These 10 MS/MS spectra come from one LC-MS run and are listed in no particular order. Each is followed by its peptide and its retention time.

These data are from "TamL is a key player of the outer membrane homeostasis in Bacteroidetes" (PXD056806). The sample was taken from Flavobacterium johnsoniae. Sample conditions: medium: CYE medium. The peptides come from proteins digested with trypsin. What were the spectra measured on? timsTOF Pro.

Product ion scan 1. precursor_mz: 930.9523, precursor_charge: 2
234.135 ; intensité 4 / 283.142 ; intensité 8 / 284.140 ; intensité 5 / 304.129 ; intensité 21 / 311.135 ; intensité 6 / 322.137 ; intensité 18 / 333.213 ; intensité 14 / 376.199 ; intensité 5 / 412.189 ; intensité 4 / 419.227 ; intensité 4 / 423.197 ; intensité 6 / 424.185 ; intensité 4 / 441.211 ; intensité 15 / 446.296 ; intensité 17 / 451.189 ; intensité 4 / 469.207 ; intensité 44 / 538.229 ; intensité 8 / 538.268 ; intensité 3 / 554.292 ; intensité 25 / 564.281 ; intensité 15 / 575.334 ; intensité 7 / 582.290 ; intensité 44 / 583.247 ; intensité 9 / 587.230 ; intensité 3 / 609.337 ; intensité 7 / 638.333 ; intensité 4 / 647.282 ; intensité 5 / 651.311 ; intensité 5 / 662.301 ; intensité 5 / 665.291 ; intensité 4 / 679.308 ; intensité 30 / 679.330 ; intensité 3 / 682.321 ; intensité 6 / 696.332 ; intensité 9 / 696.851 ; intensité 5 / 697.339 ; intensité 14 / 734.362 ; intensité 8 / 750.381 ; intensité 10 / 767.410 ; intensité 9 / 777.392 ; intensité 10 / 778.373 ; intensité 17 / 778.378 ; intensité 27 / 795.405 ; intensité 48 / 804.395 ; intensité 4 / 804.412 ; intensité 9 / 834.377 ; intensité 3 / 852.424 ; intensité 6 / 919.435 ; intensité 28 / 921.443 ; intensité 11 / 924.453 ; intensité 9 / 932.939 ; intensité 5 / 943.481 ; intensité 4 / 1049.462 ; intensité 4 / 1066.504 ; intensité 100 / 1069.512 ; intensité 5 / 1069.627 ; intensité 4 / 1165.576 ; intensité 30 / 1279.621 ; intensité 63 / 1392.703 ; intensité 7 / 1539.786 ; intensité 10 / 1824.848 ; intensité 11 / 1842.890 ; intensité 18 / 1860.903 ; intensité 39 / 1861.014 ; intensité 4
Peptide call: GTYFINVFDNDELVSK
Estimated confidence: high
Marked peaks: y9 at 1066.504, y11 at 1279.621, b7 at 795.405, b4 at 469.207, b5 at 582.290, prec at 1860.903, y10 at 1165.576, b6-NH3 at 679.308, y8 at 919.435, b7-NH3 at 778.378, b3-H2O at 304.129, b3 at 322.137, y4 at 446.296, b5-H2O at 564.281, a4 at 441.211, y3 at 333.213, b7-H2O at 777.392, y13 at 1539.786, a7 at 767.410, y7 at 804.412, b6 at 696.332, b8-H2O at 924.453, y12 at 1392.703, y5 at 575.334, y12++ at 696.851, b4-H2O at 451.189, int. TYF at 412.189, y9-NH3 at 1049.462, int. YFIN at 538.268
RT: 76.7 min

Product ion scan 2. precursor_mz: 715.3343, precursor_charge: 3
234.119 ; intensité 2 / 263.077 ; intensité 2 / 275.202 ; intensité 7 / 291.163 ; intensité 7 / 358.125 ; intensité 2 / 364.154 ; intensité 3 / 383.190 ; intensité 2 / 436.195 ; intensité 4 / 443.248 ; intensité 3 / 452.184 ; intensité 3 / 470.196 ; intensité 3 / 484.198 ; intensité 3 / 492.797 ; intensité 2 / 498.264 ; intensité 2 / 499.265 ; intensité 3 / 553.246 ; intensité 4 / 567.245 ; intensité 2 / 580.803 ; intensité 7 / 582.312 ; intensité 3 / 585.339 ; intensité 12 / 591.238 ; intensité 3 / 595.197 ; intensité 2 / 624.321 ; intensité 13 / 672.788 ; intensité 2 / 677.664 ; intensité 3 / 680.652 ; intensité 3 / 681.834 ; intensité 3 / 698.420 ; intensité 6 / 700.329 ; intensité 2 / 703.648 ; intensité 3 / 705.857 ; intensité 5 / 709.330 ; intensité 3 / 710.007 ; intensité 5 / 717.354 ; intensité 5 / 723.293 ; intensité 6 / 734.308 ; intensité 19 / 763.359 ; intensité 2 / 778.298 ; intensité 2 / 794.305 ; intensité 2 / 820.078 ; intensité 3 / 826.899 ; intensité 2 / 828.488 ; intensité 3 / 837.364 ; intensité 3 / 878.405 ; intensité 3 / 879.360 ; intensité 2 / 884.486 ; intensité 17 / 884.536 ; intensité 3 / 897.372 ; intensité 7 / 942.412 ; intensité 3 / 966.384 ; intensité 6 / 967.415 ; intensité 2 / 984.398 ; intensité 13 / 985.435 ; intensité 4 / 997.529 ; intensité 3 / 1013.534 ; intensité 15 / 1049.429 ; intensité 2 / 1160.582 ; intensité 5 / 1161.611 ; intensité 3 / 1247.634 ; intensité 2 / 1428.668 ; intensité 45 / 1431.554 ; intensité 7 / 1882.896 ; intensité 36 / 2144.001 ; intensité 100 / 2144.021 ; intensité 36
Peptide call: NFKDNDYSFEGELFYKK
Estimated confidence: high
Marked peaks: prec at 2144.001, y15 at 1882.896, b6 at 734.308, y7 at 884.486, y8 at 1013.534, b8 at 984.398, y10++ at 624.321, y4 at 585.339, y9++ at 580.803, b7 at 897.372, b8-H2O at 966.384, y5 at 698.420, y9 at 1160.582, y11++ at 705.857, prec-H2O+++ at 709.330, b8-NH3++ at 484.198, y12++ at 763.359, y8-H2O++ at 498.264, y10 at 1247.634, b7-H2O at 879.360
RT: 58.9 min

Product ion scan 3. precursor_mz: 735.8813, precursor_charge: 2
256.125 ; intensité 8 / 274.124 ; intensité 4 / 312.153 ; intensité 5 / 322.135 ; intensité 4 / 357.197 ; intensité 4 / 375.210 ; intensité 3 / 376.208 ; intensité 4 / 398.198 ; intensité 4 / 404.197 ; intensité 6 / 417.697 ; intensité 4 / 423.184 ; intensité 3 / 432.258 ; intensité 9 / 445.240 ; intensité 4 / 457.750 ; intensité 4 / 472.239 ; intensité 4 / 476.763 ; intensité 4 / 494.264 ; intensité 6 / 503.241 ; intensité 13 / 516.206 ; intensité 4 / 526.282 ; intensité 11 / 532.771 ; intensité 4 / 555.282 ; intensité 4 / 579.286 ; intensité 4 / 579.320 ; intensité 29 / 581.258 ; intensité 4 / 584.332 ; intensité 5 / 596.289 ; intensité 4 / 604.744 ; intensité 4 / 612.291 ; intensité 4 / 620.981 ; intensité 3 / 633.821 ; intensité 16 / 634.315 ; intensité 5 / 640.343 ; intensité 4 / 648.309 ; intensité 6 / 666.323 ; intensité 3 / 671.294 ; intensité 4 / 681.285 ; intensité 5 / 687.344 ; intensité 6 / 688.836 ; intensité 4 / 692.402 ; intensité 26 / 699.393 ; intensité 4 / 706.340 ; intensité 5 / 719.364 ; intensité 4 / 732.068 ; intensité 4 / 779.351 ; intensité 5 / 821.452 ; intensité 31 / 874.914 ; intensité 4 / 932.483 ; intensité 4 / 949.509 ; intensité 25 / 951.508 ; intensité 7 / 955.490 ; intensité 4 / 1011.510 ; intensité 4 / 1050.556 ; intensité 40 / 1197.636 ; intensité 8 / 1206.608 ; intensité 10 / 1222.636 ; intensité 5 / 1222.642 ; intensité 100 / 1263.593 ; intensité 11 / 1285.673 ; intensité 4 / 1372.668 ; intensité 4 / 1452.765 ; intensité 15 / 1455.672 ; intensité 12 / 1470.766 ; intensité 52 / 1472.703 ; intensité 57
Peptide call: VSSFTQEIFSGIR
Estimated confidence: high
Marked peaks: prec at 1470.766, y9 at 1050.556, y7 at 821.452, y5 at 579.320, y6 at 692.402, y8 at 949.509, y11-H2O++ at 633.821, y4 at 432.258, b3-H2O at 256.125, y10 at 1197.636, y11-NH3++ at 634.315, b7 at 779.351, y8-NH3 at 932.483, int. TQEI at 472.239, int. SSFT at 423.184
RT: 73.8 min

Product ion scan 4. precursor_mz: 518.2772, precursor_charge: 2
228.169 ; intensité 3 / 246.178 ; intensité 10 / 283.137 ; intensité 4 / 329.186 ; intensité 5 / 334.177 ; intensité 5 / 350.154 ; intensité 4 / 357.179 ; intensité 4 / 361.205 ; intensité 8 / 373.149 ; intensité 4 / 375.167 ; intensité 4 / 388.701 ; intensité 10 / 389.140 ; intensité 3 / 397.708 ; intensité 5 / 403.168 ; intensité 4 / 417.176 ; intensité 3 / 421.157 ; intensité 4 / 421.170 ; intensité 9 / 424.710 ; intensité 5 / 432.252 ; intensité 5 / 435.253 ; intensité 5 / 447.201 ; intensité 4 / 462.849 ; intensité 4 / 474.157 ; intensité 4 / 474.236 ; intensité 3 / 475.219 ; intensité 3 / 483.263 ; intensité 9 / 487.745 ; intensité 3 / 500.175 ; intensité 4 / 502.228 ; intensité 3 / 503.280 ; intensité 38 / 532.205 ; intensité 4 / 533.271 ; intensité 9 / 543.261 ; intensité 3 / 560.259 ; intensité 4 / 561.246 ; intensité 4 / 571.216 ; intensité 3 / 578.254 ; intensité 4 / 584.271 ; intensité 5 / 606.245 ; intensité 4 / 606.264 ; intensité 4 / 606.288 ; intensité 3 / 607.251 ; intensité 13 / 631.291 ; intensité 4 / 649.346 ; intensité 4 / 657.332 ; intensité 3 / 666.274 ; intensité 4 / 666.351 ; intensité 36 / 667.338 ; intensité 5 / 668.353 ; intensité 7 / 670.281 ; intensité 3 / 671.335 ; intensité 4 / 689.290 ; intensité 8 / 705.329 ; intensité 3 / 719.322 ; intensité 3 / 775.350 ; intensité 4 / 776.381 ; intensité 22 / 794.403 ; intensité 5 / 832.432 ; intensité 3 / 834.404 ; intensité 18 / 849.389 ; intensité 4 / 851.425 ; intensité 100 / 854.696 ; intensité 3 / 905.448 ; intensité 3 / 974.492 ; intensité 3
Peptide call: AIGQYAADVK
Estimated confidence: high
Marked peaks: y8 at 851.425, y5 at 503.280, y6 at 666.351, y7-H2O at 776.381, y8-NH3 at 834.404, y2 at 246.178, y7-H2O++ at 388.701, int. YAAD at 421.170, b5 at 533.271, y3 at 361.205, y7 at 794.403, y4 at 432.252, y7++ at 397.708, int. AADV at 357.179, y9-NH3++ at 474.236, b7-H2O at 657.332, y2-H2O at 228.169
RT: 26.5 min

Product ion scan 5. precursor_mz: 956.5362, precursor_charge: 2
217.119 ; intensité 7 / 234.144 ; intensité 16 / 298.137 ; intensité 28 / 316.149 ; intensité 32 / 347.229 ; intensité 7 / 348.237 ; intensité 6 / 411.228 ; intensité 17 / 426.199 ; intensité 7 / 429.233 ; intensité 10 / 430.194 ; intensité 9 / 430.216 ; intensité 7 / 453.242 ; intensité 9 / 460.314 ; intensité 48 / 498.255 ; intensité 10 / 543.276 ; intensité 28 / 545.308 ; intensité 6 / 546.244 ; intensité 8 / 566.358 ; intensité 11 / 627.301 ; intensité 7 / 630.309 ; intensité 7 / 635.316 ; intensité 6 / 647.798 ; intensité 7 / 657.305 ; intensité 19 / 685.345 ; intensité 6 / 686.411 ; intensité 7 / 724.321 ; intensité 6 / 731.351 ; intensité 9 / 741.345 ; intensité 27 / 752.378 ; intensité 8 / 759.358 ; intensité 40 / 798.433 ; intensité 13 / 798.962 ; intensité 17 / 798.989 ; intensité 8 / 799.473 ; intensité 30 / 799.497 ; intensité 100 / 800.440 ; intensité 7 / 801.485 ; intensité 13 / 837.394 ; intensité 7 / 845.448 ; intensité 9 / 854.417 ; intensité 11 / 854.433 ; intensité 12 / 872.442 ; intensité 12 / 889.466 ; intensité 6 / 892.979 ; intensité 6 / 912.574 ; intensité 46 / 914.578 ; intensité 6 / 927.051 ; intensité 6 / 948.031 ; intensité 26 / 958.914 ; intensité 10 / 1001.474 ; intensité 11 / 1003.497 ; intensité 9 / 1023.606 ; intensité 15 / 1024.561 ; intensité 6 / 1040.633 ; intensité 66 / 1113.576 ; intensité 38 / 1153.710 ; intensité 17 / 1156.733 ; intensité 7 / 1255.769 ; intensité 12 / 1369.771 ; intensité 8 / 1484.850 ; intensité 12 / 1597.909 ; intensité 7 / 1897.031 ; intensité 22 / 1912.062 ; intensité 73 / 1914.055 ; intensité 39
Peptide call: DSILNDTIQLPEIIISK
Estimated confidence: high
Marked peaks: y7 at 799.497, prec at 1912.062, y9 at 1040.633, y4 at 460.314, y8 at 912.574, b7 at 759.358, b10 at 1113.576, b3 at 316.149, b5 at 543.276, b3-H2O at 298.137, b7-H2O at 741.345, prec-NH3++ at 948.031, b4-H2O at 411.228, y10 at 1153.710, y14++ at 798.962, y2 at 234.144, y9-NH3 at 1023.606, b8 at 872.442, b8-H2O at 854.433, int. PEIII at 566.358, b4 at 429.233, a7 at 731.351, y12 at 1369.771, y3 at 347.229, y2-NH3 at 217.119
RT: 82.6 min

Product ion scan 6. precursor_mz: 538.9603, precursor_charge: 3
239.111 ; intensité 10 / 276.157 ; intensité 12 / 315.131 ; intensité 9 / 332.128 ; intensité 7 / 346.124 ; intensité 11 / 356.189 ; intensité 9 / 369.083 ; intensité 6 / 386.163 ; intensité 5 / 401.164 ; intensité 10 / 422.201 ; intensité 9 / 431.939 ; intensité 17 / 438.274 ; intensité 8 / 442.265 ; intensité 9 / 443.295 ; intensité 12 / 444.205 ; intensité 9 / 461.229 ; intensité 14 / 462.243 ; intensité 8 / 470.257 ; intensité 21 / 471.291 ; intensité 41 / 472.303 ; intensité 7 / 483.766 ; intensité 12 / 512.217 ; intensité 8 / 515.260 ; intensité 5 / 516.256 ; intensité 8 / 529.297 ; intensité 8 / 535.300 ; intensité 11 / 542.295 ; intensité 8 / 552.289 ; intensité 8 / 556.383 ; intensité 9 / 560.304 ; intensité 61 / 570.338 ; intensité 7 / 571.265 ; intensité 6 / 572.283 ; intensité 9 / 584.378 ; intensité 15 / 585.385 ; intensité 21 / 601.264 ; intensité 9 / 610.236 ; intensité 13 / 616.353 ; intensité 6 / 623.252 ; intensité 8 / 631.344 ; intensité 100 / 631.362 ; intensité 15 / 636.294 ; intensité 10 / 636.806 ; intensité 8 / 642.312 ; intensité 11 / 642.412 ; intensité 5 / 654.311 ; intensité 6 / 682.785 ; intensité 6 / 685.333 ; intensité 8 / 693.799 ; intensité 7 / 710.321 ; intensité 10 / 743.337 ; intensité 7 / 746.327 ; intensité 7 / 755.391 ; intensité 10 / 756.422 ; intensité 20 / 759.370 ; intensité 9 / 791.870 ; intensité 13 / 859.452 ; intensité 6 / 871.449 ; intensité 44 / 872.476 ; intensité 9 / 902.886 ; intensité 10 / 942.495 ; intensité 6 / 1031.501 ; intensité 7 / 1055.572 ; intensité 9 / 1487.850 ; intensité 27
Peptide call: KTAGILGDDLAVNAEK
Estimated confidence: high
Marked peaks: y6 at 631.344, y5 at 560.304, b9 at 871.449, b5 at 471.291, b8 at 756.422, b6 at 584.378, y4 at 461.229, y2 at 276.157, a5 at 443.295, b10-H2O++ at 483.766, int. LGDD at 401.164, y4-NH3 at 444.205, b11 at 1055.572, int. NAE at 315.131, a6 at 556.383, y10++ at 516.256, y5-H2O at 542.295, y10 at 1031.501, y8 at 859.452
RT: 49.6 min

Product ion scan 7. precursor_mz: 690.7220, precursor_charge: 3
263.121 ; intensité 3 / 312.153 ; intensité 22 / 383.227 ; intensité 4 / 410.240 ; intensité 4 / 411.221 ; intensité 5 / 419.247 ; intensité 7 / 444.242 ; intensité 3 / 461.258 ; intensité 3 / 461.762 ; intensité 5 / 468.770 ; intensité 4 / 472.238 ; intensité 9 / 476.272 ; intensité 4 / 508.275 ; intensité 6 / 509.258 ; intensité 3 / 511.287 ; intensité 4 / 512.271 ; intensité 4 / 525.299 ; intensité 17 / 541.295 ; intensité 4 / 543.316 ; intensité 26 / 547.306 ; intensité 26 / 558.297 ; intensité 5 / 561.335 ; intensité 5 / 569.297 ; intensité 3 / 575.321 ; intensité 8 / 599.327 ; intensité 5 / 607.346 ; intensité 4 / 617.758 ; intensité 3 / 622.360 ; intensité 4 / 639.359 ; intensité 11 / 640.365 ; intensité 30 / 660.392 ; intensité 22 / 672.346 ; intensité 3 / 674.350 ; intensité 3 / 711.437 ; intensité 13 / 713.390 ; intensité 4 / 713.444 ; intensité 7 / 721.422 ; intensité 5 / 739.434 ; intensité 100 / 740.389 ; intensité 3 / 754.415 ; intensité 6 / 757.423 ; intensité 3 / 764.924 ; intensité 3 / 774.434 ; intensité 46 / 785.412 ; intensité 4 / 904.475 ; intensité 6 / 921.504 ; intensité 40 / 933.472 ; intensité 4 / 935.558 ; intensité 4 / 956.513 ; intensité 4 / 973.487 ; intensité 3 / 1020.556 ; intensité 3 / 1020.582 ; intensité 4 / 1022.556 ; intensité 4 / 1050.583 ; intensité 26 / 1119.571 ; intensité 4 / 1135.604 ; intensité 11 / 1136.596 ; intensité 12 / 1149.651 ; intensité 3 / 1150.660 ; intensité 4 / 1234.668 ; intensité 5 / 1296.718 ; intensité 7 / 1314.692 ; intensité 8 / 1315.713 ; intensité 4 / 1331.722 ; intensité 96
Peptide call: VKTDVPVPVDVFNIADITK
Estimated confidence: high
Marked peaks: b7 at 739.434, y12 at 1331.722, y7 at 774.434, y8 at 921.504, b6 at 640.365, b5 at 543.316, y5 at 547.306, b10 at 1050.583, y6 at 660.392, int. DVP at 312.153, b5-H2O at 525.299, a7 at 711.437, y10 at 1135.604, y12-NH3 at 1314.692, b11++ at 575.321, b12 at 1296.718, int. PVPVD at 508.275, y8-NH3 at 904.475, y11 at 1234.668, b7-H2O at 721.422, int. DVPV at 411.221, y4 at 476.272, b9 at 935.558, b11 M+1 at 1150.660, y9 at 1020.582, b6-H2O at 622.360, b8-NH3++ at 410.240, int. PVPVDV at 607.346, b4 at 444.242, b11 at 1149.651, y8++ at 461.258
RT: 77.9 min

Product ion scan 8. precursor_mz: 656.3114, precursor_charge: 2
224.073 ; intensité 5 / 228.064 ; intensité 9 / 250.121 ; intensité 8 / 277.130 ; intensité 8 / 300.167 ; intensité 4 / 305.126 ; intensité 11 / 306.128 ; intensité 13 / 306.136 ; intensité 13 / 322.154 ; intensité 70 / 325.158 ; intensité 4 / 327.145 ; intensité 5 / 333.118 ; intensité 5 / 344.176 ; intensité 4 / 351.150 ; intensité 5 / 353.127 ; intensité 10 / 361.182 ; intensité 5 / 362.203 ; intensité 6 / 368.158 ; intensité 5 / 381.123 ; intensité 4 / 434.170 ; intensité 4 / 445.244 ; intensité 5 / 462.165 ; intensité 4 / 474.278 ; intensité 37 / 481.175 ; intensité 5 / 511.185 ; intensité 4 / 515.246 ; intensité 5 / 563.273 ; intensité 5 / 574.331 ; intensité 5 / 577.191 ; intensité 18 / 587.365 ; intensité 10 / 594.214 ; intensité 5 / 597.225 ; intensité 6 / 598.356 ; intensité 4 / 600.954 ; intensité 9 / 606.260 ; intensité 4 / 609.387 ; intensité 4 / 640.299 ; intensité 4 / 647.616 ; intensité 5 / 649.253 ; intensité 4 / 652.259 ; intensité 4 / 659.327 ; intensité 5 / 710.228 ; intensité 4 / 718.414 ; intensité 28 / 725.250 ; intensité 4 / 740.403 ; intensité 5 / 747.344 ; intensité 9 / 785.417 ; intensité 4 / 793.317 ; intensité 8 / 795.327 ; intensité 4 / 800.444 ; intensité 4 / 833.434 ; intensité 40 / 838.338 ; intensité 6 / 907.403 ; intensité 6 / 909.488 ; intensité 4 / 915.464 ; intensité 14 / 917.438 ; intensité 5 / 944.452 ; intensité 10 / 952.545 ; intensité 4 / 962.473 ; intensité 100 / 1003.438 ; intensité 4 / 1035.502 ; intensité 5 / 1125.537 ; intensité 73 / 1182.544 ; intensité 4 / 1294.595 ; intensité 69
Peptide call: WYEDMLLWR
Estimated confidence: high
Marked peaks: y7 at 962.473, y8 at 1125.537, a2 at 322.154, y6 at 833.434, y3 at 474.278, y5 at 718.414, y7-H2O at 944.452, y4 at 587.365, b6 at 838.338, b4 at 594.214, y8++ at 563.273, b5 at 725.250, y2-NH3 at 344.176, int. LW at 300.167
RT: 77.1 min

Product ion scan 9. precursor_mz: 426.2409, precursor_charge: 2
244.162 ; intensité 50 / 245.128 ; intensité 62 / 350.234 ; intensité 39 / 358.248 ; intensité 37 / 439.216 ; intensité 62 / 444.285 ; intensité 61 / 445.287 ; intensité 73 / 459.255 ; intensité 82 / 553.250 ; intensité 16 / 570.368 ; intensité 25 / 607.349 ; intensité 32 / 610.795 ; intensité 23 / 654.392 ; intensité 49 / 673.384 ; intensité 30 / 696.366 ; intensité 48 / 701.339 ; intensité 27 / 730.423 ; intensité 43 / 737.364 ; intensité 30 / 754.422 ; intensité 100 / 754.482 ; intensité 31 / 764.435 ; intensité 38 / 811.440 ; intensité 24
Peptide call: MLYSLPK
Estimated confidence: fairly high
Marked peaks: b2 at 245.128, y4 at 444.285, y2 at 244.162, y5 at 607.349
RT: 46.9 min

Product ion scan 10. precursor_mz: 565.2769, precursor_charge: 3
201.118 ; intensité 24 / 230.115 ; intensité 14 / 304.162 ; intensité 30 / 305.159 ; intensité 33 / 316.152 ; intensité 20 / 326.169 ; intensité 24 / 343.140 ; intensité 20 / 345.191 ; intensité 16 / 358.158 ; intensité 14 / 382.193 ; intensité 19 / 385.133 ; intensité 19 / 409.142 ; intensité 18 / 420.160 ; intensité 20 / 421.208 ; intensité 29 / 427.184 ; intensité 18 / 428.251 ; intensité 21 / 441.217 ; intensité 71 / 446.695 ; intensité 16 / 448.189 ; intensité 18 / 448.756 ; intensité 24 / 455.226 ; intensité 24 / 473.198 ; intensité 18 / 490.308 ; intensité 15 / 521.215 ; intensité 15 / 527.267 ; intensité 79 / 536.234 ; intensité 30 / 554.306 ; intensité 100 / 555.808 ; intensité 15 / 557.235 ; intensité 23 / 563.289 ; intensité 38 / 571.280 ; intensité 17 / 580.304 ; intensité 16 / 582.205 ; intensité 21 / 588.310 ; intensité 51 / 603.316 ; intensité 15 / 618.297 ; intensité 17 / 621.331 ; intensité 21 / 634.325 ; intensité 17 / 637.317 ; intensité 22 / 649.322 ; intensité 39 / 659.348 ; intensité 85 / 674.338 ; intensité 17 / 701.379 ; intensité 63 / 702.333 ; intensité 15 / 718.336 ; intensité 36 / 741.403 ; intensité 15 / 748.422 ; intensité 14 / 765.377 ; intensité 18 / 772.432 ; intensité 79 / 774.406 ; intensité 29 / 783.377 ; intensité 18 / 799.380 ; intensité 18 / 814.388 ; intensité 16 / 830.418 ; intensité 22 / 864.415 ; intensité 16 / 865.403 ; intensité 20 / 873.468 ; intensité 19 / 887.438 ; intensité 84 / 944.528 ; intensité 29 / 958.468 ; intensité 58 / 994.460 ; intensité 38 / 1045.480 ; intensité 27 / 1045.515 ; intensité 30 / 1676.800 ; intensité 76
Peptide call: KYEDISAGEFLHER
Estimated confidence: high
Marked peaks: y4 at 554.306, y7 at 887.438, int. EFLH at 527.267, y3 at 441.217, y5 at 701.379, y8 at 958.468, b5 at 649.322, b6-H2O at 718.336, y9 at 1045.515, y2 at 304.162, b4 at 536.234, b3 at 421.208, y11++ at 637.317, y6 at 830.418, b5-H2O++ at 316.152, y13++ at 783.377, y10-NH3++ at 571.280, b11-H2O++ at 618.297, b8 at 864.415
RT: 47.4 min